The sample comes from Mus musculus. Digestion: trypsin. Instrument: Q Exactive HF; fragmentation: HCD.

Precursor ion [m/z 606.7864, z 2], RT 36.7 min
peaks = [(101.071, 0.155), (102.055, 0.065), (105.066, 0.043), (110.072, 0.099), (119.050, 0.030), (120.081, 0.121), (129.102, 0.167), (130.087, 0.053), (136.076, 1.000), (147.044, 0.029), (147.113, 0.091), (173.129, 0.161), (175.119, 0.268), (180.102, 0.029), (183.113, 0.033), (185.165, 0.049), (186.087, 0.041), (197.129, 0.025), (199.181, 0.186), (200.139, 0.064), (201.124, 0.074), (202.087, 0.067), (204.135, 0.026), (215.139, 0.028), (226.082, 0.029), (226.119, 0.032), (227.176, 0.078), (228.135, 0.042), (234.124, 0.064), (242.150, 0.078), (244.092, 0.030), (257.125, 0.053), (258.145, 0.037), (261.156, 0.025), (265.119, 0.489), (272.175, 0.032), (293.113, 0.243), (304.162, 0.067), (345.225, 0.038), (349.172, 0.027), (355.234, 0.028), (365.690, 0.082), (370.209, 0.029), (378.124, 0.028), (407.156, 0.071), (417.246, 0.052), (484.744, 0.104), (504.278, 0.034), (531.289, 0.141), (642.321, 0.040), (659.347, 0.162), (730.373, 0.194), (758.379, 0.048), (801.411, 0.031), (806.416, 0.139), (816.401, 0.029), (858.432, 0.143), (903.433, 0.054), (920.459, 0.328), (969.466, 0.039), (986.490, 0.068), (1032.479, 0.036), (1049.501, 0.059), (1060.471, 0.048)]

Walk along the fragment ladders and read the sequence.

Precursor m/z 606.7864 at 2+ works out to 1211.558 Da neutral mass.

The y series is read from the C-terminus and starts from water plus a proton (19.018):
y1 175.119: +156.101 = R
y2 304.162: +129.043 = E
y3 417.246: +113.084 = L/I
y4 531.289: +114.043 = N
y5 659.347: +128.058 = Q
y6 806.416: +147.069 = F
y7 920.459: +114.043 = N
y8 1049.501: +129.042 = E
Gap from the last y ion to MH+: 163.06 = Y

b series, N-terminal end first, starting from the mass of a proton (1.007):
b2 293.113: +292.106 = a gap that could be E + Y
b3 407.156: +114.043 = N

The peptide YENFQNLER is the match, with a theoretical mass of 1211.557 Da. The masses do not tell L from I, so that choice is not read from the ladders.

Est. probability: 99%
Marked peaks: 175.119 -> y1, 304.162 -> y2, 417.246 -> y3, 531.289 -> y4, 659.347 -> y5, 806.416 -> y6, 920.459 -> y7, 1049.501 -> y8, 293.113 -> b2, 407.156 -> b3, 642.321 -> y5-NH3, 903.433 -> y7-NH3, 1032.479 -> y8-NH3, 265.119 -> a2, 200.139 -> int(NL-CO), 226.082 -> int(EN-H2O), 228.135 -> int(NL), 244.092 -> int(EN), 101.071 -> Q immonium, 102.055 -> E immonium, 120.081 -> F immonium, 136.076 -> Y immonium
Looks chimeric with: ILQGAPETLDR [z=2] - 227.176 -> b2, 355.234 -> b3, 504.278 -> y4, 730.373 -> y6, 801.411 -> y7, 858.432 -> y8, 986.490 -> y9